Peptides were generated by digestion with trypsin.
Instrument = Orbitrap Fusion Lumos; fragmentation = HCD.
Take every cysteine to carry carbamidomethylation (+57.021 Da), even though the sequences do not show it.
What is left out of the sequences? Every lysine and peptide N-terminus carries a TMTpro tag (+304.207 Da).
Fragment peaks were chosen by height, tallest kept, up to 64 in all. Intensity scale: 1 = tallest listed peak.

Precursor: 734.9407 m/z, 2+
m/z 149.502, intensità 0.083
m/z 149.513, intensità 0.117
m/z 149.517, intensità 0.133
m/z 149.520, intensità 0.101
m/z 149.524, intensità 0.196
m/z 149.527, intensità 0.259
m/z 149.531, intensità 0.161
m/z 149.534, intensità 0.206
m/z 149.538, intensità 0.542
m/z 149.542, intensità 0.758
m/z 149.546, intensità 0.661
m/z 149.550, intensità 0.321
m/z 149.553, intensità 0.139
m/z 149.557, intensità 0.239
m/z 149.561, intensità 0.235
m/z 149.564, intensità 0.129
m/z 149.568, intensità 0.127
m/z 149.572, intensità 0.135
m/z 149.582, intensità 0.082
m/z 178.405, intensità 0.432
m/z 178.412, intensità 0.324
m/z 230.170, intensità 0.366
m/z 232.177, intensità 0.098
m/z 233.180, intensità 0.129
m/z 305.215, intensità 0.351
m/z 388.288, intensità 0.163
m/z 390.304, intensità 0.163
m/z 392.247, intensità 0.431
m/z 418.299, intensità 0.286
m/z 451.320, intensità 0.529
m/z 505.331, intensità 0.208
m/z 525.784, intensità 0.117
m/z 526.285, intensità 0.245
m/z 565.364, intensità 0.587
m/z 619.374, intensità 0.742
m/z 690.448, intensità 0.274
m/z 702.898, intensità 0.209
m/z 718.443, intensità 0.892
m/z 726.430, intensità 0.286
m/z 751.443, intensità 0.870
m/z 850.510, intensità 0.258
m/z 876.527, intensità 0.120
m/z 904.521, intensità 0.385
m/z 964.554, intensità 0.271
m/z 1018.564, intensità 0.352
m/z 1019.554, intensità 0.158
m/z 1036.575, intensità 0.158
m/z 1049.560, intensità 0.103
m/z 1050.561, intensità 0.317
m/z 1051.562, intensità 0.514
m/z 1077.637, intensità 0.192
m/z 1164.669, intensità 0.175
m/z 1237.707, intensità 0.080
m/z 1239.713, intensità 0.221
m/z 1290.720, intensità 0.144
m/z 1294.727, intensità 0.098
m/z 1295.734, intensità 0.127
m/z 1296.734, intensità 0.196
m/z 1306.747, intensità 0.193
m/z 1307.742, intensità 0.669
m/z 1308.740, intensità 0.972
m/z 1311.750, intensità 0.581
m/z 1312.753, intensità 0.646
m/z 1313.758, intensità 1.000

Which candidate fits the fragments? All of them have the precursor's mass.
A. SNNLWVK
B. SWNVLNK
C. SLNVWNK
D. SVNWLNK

C, i.e. SLNVWNK. Matched b and y ions by option: 4 for A, 6 for B, 12 for C and 6 for D.

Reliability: 0.99
Assignments: tag ion = 305.215 | b1 = 392.247 | y1 = 451.320 | b2 = 505.331 | y2 = 565.364 | b3 = 619.374 | a4 = 690.448 | b4 = 718.443 | parent-NH3^2+ = 726.430 | y3 = 751.443 | y4 = 850.510 | a5 = 876.527 | b5 = 904.521 | y5 = 964.554 | b6 = 1018.564 | y6 = 1077.637